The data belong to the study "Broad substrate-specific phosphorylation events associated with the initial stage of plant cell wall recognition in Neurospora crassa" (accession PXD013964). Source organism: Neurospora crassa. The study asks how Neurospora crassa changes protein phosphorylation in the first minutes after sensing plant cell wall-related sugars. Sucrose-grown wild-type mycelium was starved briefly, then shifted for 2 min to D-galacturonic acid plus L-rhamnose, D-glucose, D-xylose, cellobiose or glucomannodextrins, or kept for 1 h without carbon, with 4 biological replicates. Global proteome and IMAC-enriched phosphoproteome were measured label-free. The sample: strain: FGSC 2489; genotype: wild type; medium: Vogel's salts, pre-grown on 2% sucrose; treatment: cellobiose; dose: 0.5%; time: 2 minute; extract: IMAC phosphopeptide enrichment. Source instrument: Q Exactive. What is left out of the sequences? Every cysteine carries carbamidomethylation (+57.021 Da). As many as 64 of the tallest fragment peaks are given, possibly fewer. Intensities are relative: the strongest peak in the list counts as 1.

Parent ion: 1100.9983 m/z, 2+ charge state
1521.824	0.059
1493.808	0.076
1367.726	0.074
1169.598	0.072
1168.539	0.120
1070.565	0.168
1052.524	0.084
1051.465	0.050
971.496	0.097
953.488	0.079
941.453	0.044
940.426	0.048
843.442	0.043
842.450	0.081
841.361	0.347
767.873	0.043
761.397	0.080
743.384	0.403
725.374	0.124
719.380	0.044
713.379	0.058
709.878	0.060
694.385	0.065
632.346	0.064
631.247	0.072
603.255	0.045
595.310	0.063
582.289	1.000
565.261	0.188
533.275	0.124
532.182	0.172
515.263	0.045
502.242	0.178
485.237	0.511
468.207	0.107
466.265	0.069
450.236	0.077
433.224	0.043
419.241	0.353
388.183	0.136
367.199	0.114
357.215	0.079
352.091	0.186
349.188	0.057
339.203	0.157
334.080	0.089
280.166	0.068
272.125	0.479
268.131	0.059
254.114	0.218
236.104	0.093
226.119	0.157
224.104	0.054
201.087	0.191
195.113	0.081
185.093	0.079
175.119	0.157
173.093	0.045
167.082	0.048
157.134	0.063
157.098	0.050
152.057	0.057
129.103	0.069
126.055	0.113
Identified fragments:
y1: 175.119
y3: 419.241
y7: 841.361
y8: 940.426
y10: 1168.539
b2: 201.087
b3: 272.125
y7-H3PO4: 743.384
y8-H3PO4: 842.450
y9-H3PO4: 971.496
y9-H2O: 1051.465
y10-H3PO4: 1070.565
y13-H3PO4: 1367.726
y14-H3PO4++: 767.873
b3-H2O: 254.114
b4-H2O: 367.199
a2: 173.093
internal PSS[Phospho]-H2O: 334.080
internal PSS[Phospho]: 352.091
y8-H3PO4 M+1: 843.442
Proposed peptides:
1. EAAIPSS[Phospho]PTVVEVPASS[Phospho]PFR | medium, 75%
2. EAAIPS[Phospho]SPTVVEVPASS[Phospho]PFR | very low, 10%
3. EAAIPSS[Phospho]PTVVEVPAS[Phospho]SPFR | very low, 5%
Neutral mass: 2199.982 Da